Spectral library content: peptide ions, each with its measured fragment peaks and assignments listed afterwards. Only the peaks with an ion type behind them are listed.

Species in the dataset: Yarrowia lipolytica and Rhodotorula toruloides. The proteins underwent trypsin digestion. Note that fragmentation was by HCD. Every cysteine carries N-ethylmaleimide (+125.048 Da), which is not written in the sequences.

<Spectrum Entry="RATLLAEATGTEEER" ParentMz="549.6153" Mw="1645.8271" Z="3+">
<moz>173.090 175.117 201.085 304.159 313.701 351.654 378.222 402.178 411.182 413.741 433.201 437.697 442.275 464.259 502.217 527.367 543.612 555.360 562.245 598.402 626.396 663.293 702.304 720.314 727.447 755.439 798.483 803.352 821.362 826.477 874.389 892.400 1003.433 1021.441 1074.468 1092.477</moz>
<I>8 11 16 15 11 10 17 16 6 6 13 16 32 10 5 8 43 75 20 9 84 29 21 89 9 100 8 22 61 42 26 27 14 9 7 5</I>
<ann>"internal AT" "y1" "internal AE" "y2" "b6²⁺" "y6-H2O²⁺" "b7²⁺" "y7-H2O²⁺" "y7²⁺" "b8²⁺" "y3" "y8-H2O²⁺" "b4" "b9²⁺" "y9-H2O²⁺" "a5" "p-H2O³⁺" "b5" "y4" "a6" "b6" "y5" "y6-H2O" "y6" "a7" "b7" "a8" "y7-H2O" "y7" "b8" "y8-H2O" "y8" "y9-H2O" "y9" "y10-H2O" "y10"</ann>
</Spectrum>
Match probability: 0.99

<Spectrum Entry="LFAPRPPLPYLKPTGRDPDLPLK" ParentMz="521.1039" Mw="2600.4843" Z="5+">
<moz>120.080 129.101 130.085 136.075 147.112 191.117 219.112 233.127 233.164 242.185 261.123 261.159 357.249 403.558 470.333 561.349 568.331 570.658 604.835 668.882 673.055 682.410 711.388 725.424 749.088 757.438 779.457 781.118 781.446 806.959 855.482 1066.589 1152.655 1208.668</moz>
<I>75 48 9 7 22 17 12 7 77 7 10 27 12 8 25 16 64 69 100 22 8 14 6 25 6 79 22 6 9 19 57 9 12 13</I>
<ann>"imm. F" "y1-H2O" "y1-NH3" "imm. Y" "y1" "internal FA-CO" "internal FA" "internal PY-CO" "a2" "y2-H2O" "internal PY" "b2" "y3" "y11³⁺" "y4" "internal PRPPL" "b5-NH3" "y15³⁺" "y11²⁺" "y12²⁺" "b18³⁺" "b6" "b19³⁺" "y13²⁺" "b20³⁺" "y20³⁺" "b7" "y21³⁺" "b21³⁺" "y14²⁺" "y15²⁺" "b19²⁺" "b10" "y11"</ann>
</Spectrum>
Match probability: 0.99

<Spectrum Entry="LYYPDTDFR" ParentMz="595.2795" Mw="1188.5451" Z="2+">
<moz>120.080 136.075 175.119 249.160 277.155 322.187 366.666 375.675 429.159 440.219 457.207 538.262 653.288 750.341 913.404 1076.466</moz>
<I>2 39 4 53 46 25 3 18 3 2 21 13 9 100 49 9</I>
<ann>"imm. F" "imm. Y" "y1" "a2" "b2" "y2" "y6-H2O²⁺" "y6²⁺" "internal PDTD" "b3" "y7²⁺" "y4" "y5" "y6" "y7" "y8"</ann>
</Spectrum>
Match probability: 0.99